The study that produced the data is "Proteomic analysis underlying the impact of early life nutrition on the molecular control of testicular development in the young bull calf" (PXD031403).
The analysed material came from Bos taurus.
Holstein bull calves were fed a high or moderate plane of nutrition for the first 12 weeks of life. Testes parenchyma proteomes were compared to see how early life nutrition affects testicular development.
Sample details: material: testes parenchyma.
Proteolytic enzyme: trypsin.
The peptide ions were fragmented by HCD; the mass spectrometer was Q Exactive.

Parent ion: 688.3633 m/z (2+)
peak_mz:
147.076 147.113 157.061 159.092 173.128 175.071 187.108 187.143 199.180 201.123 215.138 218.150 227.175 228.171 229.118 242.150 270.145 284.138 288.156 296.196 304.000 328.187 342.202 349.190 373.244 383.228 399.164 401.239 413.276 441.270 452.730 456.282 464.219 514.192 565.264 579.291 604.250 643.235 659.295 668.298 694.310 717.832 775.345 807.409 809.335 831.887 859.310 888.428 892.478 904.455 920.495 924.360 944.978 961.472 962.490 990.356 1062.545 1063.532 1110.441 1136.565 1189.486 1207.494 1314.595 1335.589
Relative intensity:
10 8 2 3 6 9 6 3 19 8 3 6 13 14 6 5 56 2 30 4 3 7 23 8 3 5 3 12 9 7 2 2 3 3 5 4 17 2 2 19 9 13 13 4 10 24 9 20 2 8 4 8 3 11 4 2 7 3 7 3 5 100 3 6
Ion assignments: 173.128: a2; 201.123: b2; 296.196: b3-H2O; 452.730: y7++; 579.291: y4; 694.310: y5; 807.409: y6; 904.455: y7; 961.472: y8
First choice: LSLTGPLDFEQR
Assignment confidence: probable
Elemental formula: C61H98N16O20; Mass error: -1.7 ppm; Matched intensity: 9%; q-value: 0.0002; Protein: Protocadherin-16 (DCHS1, A0AAA9S2A5); Species: Bos taurus; Order not fixed by the main ion series: L1-S2, L3-T4, F9-R12
Looks chimeric with: SSILLDVKPWDDETDMAK, charge 3, m/z 688.34; its peaks: 147.113: y1; 175.071: b2; 218.150: y2; 288.156: b3; 349.190: y3; 401.239: b4; 464.219: y4; 565.264: y5; 809.335: y7; 924.360: y8; 1110.441: y9; 1207.494: y10; 1335.589: y11